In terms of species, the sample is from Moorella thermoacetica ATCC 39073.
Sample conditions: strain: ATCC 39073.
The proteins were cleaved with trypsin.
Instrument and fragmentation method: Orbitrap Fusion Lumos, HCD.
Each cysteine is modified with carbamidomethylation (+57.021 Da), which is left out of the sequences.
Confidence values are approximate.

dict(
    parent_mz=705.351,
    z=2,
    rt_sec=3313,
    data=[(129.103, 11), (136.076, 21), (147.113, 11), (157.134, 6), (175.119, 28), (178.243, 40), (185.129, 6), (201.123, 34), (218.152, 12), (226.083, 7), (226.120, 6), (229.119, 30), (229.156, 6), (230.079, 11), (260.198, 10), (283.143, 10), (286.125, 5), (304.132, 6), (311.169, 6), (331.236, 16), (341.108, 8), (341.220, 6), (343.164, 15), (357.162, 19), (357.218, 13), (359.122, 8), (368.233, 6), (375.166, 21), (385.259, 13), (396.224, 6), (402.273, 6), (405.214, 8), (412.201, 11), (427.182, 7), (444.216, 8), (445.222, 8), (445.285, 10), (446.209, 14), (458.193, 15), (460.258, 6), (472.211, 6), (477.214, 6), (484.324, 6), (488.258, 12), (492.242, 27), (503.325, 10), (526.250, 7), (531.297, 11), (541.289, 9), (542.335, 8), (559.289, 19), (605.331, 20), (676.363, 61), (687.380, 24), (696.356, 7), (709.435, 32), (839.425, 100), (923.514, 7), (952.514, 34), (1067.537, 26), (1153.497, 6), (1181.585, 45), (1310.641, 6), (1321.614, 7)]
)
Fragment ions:
y1	175.12
y3	405.21
y4	492.24
y5	605.33
y6	676.36
y7	839.43
y8	952.51
y9	1067.54
y10	1181.59
y11	1310.64
b2	229.12
b3	343.16
b4	458.19
a2	201.12
prec-H2O++	696.36
int AI-CO	157.13
int AI	185.13
int ND	230.08
int END-H2O	341.11
int END	359.12
immonium Y	136.08
Putative peptide: VENDLYAISTER, confident
Matched intensity: 52%
Cleavages seen: 10 of 11
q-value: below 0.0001
Taxon: Moorella thermoacetica
Measured neutral mass: 1408.687 Da
Stretches of unproven order: T10-E11